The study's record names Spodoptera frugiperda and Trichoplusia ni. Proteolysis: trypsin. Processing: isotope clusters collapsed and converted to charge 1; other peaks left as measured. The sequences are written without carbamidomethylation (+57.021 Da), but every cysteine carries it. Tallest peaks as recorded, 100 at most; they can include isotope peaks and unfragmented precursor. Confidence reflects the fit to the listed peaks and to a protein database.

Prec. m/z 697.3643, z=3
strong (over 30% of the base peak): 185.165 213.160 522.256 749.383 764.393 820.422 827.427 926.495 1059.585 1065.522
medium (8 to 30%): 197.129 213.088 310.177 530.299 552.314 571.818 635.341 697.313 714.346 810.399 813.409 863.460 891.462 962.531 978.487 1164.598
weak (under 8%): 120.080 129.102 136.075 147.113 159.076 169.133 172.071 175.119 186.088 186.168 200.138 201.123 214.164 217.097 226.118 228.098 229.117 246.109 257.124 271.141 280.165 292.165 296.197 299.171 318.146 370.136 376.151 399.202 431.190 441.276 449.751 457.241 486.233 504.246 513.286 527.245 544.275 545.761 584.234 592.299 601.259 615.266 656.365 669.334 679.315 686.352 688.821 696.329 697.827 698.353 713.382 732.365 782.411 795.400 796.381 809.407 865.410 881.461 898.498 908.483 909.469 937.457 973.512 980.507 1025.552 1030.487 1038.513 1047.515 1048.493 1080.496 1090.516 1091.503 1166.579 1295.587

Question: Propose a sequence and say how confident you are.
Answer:
#1 LVLDSQGNVVSSAANLPDYK 99%

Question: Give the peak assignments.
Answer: 129.102 y1-H2O+, 136.075 imm(Y), 147.113 y1+, 159.076 internal SA, 172.071 internal GN, 185.165 a2+, 186.088 internal QG, 186.168 a2+ 13C, 201.123 internal LD-CO, 213.088 internal PD, 213.160 b2+, 214.164 b2+ 13C, 228.098 internal SSA-H2O, 229.117 internal LD, 246.109 internal SSA, 257.124 internal AAN, 271.141 internal GNV, 292.165 y2-H2O+, 299.171 internal ANL, 310.177 y2+, 376.151 internal PDY, 399.202 internal QGNV, 441.276 b4+, 504.246 y4-H2O+, 522.256 y4+, 635.341 y5+, 656.365 b6+, 713.382 b7+, 732.365 y6-NH3+, 749.383 y6+, 809.407 b8-H2O+, 810.399 b8-NH3+, 820.422 y7+, 827.427 b8+, 891.462 y8+, 898.498 a9+, 908.483 b9-H2O+, 909.469 b9-NH3+, 926.495 b9+, 978.487 y9+, 1025.552 b10+, 1047.515 y10-H2O+, 1048.493 y10-NH3+, 1065.522 y10+, 1164.598 y11+